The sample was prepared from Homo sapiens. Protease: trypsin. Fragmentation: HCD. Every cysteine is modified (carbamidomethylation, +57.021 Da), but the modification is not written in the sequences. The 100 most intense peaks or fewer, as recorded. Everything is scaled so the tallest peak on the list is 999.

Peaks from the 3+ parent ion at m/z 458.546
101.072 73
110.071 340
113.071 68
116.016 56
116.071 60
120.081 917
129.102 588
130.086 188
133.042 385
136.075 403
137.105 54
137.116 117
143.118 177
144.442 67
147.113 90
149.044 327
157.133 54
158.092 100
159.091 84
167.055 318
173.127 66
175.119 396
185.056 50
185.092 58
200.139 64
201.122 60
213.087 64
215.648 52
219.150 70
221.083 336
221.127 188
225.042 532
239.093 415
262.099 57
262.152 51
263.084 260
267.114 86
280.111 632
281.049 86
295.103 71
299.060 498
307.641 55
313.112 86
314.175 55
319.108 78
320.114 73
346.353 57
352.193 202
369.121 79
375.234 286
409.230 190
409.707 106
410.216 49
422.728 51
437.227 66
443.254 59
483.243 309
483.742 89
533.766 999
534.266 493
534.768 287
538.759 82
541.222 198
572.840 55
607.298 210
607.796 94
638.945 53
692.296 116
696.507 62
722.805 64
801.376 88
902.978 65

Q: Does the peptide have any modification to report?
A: None.

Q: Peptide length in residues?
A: Number of residues: 11.

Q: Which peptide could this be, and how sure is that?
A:
1. CFTFDRGDISR - almost certain

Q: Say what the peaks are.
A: 175.119 = y(1), 262.152 = y(2), 375.234 = y(3), 352.193 = y(6)^2, 409.707 = y(7)^2, 483.243 = y(8)^2, 533.766 = y(9)^2, 607.298 = y(10)^2, 158.092 = y(1)-NH3, 801.376 = y(7)-NH3, 133.042 = a(1), 280.111 = a(2), 120.081 = imm. F, 483.742 = y(8)^2 isotope, 534.266 = y(9)^2 isotope, 534.768 = y(9)^2 2nd isotope, 607.796 = y(10)^2 isotope

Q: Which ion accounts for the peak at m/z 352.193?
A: Ion: y(6)^2. m/z: 352.193. Corresponds to the last 6 residues (RGDISR), charge 2+.

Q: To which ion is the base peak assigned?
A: m/z 533.766 is y(9)^2: the last 9 residues (TFDRGDISR), charge 2+.

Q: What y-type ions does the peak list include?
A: y1, y2, y3, y6, y7, y8, y9 and y10.